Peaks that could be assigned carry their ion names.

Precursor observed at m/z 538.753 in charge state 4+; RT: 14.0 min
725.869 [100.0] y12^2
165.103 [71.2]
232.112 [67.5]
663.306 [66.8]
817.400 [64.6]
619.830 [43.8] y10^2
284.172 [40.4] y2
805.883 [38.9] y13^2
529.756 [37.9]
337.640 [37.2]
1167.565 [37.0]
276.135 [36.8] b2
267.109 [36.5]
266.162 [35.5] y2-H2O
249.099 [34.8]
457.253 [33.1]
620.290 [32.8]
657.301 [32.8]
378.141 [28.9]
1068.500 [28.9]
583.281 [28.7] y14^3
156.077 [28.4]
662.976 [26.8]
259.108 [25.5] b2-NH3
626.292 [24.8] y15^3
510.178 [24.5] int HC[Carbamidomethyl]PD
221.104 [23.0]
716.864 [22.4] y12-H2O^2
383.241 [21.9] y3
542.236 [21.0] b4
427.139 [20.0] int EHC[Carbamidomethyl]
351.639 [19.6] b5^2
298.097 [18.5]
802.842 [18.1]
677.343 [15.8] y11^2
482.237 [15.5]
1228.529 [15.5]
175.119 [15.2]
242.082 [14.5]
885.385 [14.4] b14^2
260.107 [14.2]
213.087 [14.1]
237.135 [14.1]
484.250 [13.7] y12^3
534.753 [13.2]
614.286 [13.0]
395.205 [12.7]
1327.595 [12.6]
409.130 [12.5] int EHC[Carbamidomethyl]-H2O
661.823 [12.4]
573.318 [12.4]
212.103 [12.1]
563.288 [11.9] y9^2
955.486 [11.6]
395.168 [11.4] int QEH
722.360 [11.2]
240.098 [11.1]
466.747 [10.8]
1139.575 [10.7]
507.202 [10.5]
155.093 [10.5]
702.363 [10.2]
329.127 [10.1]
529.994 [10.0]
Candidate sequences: {"FQEHC[Carbamidomethyl]PDLERQEAEVHK": "99%"}
Chemical formula: C91H138N28O31S
Intensity explained: 36%
Cleavages seen: 9 of 16
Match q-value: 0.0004
Observed mass: 2150.983 Da

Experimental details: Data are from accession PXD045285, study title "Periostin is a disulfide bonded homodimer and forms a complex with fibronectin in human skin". Sample species: Homo sapiens. The sample: material: skin; fraction: lower gel band. Protein digestion was performed with trypsin. Run on Orbitrap Eclipse, fragmented with HCD.